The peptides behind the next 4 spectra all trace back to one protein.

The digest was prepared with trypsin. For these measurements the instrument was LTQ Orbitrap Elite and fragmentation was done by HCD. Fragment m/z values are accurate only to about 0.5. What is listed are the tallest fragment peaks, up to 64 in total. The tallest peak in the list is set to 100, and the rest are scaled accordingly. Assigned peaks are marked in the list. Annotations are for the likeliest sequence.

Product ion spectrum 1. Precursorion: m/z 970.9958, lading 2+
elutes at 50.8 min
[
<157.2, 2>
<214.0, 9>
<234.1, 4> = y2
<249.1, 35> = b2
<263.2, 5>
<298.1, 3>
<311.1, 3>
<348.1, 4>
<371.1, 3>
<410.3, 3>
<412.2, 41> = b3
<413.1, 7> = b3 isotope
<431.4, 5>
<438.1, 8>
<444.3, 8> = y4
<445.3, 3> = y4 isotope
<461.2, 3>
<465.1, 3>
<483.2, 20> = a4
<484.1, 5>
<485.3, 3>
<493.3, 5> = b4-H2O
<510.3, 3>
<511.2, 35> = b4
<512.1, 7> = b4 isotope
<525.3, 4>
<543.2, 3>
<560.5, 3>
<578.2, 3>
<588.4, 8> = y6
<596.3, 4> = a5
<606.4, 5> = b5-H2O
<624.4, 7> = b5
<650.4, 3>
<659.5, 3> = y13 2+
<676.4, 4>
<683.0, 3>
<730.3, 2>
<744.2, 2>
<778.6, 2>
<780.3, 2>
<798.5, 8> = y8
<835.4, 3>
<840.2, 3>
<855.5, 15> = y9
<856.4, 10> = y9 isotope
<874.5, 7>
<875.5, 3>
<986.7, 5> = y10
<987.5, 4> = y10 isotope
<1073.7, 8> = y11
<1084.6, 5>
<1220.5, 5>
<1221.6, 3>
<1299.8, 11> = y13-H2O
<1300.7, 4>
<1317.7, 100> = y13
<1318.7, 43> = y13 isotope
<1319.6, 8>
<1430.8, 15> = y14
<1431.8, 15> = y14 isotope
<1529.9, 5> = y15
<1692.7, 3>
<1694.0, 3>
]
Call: TM[+15.9949]YVIPFSMGPIGSPISK (high)

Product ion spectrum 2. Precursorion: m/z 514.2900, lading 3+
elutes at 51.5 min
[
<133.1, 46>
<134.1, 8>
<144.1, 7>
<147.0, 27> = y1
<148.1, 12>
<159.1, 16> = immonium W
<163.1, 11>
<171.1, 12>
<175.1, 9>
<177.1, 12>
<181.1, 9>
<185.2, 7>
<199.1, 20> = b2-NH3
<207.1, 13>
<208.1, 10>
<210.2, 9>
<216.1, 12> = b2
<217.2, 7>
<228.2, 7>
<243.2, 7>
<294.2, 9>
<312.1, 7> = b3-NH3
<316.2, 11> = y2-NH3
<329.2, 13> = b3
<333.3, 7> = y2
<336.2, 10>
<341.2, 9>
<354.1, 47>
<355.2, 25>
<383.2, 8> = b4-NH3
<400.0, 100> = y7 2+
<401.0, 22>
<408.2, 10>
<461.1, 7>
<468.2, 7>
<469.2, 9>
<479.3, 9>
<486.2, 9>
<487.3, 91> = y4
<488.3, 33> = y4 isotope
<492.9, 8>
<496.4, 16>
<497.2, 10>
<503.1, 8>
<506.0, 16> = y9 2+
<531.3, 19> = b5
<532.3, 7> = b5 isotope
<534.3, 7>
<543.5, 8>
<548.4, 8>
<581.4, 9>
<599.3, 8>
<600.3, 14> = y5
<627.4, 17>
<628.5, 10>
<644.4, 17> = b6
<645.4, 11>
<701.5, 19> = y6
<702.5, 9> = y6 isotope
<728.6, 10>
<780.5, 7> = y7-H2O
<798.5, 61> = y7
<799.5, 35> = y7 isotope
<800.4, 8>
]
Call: TNLAMLVPTIPGWK (high)

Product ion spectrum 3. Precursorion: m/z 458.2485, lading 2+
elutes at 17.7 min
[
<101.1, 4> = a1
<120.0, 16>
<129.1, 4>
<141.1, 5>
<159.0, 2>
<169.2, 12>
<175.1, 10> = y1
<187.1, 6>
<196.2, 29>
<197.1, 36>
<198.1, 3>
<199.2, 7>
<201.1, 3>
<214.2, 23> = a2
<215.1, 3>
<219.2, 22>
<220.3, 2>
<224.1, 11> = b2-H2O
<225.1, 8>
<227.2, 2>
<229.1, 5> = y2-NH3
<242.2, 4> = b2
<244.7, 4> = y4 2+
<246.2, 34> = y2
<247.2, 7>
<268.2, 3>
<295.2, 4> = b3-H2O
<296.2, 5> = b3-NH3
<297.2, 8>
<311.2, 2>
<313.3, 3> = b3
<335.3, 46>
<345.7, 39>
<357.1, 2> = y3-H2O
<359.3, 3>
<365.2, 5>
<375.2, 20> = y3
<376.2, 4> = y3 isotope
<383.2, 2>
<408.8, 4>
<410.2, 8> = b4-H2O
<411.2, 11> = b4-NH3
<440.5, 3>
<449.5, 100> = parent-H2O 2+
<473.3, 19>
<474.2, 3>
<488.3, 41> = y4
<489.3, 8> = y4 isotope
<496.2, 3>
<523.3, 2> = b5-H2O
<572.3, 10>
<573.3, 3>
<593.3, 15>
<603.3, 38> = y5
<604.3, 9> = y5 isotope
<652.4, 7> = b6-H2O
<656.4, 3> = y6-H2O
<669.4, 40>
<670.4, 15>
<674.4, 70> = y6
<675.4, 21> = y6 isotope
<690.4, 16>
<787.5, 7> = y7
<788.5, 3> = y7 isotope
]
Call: QLADLEAR (high)

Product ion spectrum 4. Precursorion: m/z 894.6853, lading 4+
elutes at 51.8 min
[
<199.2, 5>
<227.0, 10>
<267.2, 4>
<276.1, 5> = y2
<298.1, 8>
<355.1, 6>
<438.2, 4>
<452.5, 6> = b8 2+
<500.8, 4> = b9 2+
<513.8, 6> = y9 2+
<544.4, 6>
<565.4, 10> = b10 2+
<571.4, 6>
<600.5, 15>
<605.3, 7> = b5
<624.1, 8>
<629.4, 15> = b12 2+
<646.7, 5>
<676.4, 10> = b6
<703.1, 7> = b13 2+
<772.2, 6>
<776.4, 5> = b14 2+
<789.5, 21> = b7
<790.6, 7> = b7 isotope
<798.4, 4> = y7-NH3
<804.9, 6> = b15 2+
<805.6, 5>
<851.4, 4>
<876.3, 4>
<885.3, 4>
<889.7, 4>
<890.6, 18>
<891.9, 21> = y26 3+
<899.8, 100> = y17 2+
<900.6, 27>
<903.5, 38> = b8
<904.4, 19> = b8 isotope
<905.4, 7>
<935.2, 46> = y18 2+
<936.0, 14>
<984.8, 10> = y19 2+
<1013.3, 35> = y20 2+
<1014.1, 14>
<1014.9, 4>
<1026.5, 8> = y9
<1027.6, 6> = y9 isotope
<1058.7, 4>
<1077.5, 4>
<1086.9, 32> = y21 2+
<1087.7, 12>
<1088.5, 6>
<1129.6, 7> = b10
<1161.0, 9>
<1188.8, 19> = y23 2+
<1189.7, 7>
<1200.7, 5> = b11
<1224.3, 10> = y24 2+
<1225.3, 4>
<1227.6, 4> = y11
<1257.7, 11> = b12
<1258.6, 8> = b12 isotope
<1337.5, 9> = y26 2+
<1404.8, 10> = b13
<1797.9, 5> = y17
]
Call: DGRLYAINPEAGFFGVAPGTSLDSNPNAMHSIEK (high)

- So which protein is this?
  Phosphoenolpyruvate carboxykinase [GTP] (pckG, B8I519, Ruminiclostridium cellulolyticum).

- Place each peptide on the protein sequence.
  TMYVIPFSMGPIGSPISK (112-129), TNLAMLVPTIPGWK (265-278), DGRLYAINPEAGFFGVAPGTSLDSNPNAMHSIEK (294-327), QLADLEAR (587-594).

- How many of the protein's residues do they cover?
  12% coverage, from 74 of 597 residues.